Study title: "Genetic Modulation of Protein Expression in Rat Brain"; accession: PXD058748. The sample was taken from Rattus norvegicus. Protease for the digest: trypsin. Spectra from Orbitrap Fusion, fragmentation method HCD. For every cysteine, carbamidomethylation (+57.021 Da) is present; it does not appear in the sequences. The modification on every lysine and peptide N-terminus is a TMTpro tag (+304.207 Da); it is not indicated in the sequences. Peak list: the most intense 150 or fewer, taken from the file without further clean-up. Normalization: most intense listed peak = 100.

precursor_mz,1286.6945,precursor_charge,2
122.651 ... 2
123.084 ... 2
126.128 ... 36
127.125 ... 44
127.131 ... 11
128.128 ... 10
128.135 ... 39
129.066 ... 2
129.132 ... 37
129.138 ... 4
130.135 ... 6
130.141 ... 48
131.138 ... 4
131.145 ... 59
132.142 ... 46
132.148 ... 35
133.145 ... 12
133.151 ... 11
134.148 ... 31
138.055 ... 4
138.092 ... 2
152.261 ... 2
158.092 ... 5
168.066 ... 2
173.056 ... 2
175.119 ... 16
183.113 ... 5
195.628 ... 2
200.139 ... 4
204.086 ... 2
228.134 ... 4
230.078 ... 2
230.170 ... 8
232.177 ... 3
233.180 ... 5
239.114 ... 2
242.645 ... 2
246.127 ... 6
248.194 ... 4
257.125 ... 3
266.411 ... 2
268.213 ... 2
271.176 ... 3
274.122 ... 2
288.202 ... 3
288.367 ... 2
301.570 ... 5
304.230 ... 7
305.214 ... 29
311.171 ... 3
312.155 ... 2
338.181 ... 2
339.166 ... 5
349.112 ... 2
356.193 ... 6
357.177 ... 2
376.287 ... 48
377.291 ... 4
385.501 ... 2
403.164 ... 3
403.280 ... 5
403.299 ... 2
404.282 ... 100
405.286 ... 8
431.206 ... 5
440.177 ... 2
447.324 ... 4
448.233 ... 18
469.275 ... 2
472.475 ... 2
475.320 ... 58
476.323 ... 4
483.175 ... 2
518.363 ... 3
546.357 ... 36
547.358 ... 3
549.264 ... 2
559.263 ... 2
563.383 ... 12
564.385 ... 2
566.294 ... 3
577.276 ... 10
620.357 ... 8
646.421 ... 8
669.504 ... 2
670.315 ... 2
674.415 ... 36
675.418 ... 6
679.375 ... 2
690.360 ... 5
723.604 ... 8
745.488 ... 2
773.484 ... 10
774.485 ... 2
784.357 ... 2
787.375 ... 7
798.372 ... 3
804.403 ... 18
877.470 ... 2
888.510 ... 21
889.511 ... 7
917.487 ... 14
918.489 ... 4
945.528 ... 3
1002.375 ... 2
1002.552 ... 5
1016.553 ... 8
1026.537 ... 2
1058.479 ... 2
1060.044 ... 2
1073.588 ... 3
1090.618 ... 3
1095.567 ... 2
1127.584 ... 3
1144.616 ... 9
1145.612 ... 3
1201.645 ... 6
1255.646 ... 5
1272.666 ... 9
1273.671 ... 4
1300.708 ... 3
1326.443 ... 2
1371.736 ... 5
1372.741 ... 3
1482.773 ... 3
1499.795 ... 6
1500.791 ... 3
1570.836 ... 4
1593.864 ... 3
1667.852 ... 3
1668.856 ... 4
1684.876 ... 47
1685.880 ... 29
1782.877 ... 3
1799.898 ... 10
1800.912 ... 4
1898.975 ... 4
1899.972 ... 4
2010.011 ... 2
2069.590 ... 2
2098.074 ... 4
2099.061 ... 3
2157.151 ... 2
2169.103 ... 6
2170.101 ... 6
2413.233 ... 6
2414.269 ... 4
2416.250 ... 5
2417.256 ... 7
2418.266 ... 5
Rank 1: VAAQVDGGAQVQQVLNIECLR, secure, 99%
Elemental formula: C103[13C]7H187N31[15N]2O35S
Theoretical neutral mass: 2571.3764 Da
Precursor mass error: -0.7 ppm
Intensity explained: 86%
Cleavages seen: 20 of 20
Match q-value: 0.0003
Taxon: Rattus norvegicus
Precursor neutral mass: 2571.374 Da
Order not shown by the fragments: none
Interpreted peaks:
b1: 404.28
reporter: 131.15
b2: 475.32
a1: 376.29
reporter: 130.14
y15: 1684.88
reporter: 132.14
reporter: 127.13
reporter: 128.14
reporter: 129.13
b4: 674.42
b3: 546.36
reporter: 126.13
reporter: 132.15
reporter: 134.15
intact tag: 305.21
y15 isotope: 1685.88
b6: 888.51
y6: 804.40
y3: 448.23
y1: 175.12
y7: 917.49
reporter: 133.15
reporter: 127.13
reporter: 133.15
b5: 773.48
y16: 1799.90
reporter: 128.13
y4: 577.28
y9: 1144.62
y10: 1272.67
y8: 1016.55
a4: 646.42
b1 isotope: 405.29
b6 isotope: 889.51
y6-NH3: 787.38
y20: 2169.10
b10: 1201.65
reporter: 130.14
QVQ internal: 356.19
CL-CO internal: 246.13
y12: 1499.80
y20 isotope: 2170.10
b4 isotope: 675.42
y11: 1371.74
y1-NH3: 158.09
b8: 1002.55
y5: 690.36
y3-NH3: 431.21
y10-NH3: 1255.65
NIE-H2O internal: 339.17
reporter: 129.14
a1 isotope: 377.29
b2 isotope: 476.32
a2: 447.32
reporter: 131.14
y10 isotope: 1273.67
y15-NH3 isotope: 1668.86
y17 isotope: 1899.97
y7 isotope: 918.49
y16 isotope: 1800.91
y13: 1570.84
QV-CO internal: 200.14
y19: 2098.07
QV internal: 228.13
y17: 1898.98
b11: 1300.71
y12-NH3: 1482.77
y19 isotope: 2099.06
b7: 945.53
y9-NH3: 1127.58
b3 isotope: 547.36
y15-NH3: 1667.85
y11 isotope: 1372.74
y12 isotope: 1500.79
a3: 518.36
y9 isotope: 1145.61
y2-NH3: 271.18
y2: 288.20
IEC internal: 403.16
b9: 1073.59
y16-NH3: 1782.88
QQ internal: 257.13
GA internal: 129.07
y18-NH3: 2010.01
a5: 745.49
DGG internal: 230.08
CL internal: 274.12
b5 isotope: 774.49
DG internal: 173.06
QQVL internal: 469.28
y4-H2O: 559.26
NIE internal: 357.18